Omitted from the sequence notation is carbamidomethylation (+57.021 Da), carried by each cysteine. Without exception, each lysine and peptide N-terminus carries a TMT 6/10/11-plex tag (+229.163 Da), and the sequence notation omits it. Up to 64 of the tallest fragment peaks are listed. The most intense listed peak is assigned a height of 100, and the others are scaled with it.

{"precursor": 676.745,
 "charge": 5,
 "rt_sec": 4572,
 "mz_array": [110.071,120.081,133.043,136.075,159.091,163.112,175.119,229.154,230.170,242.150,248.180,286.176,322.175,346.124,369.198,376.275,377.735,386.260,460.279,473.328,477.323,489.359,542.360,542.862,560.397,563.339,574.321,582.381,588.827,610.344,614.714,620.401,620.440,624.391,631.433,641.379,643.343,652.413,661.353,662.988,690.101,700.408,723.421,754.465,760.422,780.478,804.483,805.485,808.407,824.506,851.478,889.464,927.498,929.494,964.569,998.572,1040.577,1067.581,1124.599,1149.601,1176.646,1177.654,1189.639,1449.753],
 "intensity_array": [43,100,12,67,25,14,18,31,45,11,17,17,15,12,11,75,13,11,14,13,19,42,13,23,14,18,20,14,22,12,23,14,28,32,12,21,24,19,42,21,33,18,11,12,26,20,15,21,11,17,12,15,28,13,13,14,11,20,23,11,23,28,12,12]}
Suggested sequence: MVNSVEGCADDALAGLVASNPDLQLLQGHR
Conf.: 0.90
Bond coverage: 12 of 29
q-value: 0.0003
Protein's organism: Mus musculus
Residues the ladder does not order: M1-V2, G7-N20, P21-D22, L26-Q27, G28-H29
Annotated peaks: 230.170 = intact tag | 110.071 = Imm-H | 661.353 = b4 | 1177.654 = y10 M+1 | 760.422 = b5 | 643.343 = b4-18 | 1176.646 = y10 | 588.827 = y10^2 | 574.321 = b3 | 175.119 = y1 | 889.464 = b6 | 460.279 = b2 | 964.569 = y8 | 851.478 = y7 | 610.344 = y5 | 133.043 = Imm-C(cam) | 242.150 = internal LAG | 723.421 = y6 | 369.198 = y3

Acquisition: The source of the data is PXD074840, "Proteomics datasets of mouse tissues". The sample was taken from Mus musculus. The sample: strain: C57BL/6N; sex: male and female mixed in TMT set. Protein digestion was performed with trypsin. How were the spectra acquired? On Orbitrap Exploris 240, using HCD.